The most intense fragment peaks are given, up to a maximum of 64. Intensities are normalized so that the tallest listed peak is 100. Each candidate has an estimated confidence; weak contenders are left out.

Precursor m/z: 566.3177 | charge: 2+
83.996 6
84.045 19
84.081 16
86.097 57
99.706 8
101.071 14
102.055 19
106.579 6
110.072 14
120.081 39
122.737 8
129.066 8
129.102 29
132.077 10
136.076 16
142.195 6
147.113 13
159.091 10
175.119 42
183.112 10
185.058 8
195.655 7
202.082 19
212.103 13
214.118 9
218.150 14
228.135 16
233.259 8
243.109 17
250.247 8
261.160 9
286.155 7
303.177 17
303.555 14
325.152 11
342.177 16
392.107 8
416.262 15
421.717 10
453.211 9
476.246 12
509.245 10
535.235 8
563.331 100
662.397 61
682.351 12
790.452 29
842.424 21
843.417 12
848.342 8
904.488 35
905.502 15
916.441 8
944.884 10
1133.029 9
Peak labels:
175.119 → y1
303.177 → y2
416.262 → y3
563.331 → y4
662.397 → y5
790.452 → y6
129.066 → b2
228.135 → b3
342.177 → b4
286.155 → y2-NH3
325.152 → b4-NH3
453.211 → b5-NH3
101.071 → a2
214.118 → VN internal
243.109 → NQ internal
261.160 → FL internal
84.045 → immonium Q-NH3
86.097 → immonium L/I
120.081 → immonium F
Ranking:
1) AGVNQVFLQR (0.99)
Modified residues: none
Monoisotopic mass: 1130.6196 Da
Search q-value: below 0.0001
Protein: ATP binding cassette subfamily D member 1 (ABCD1, Q2KJ57)
Position in protein: 70-79
Organism: Bos taurus
Neutral mass: 1130.621 Da
Residues the ladder does not order: A1-G2

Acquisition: Species: Bos taurus. Conditions of this sample: strain: German Holstein; material: kidney cortex and medulla; medium: total mixed ration, 15% crude protein. Protease: trypsin. Instrument of acquisition: Q Exactive HF.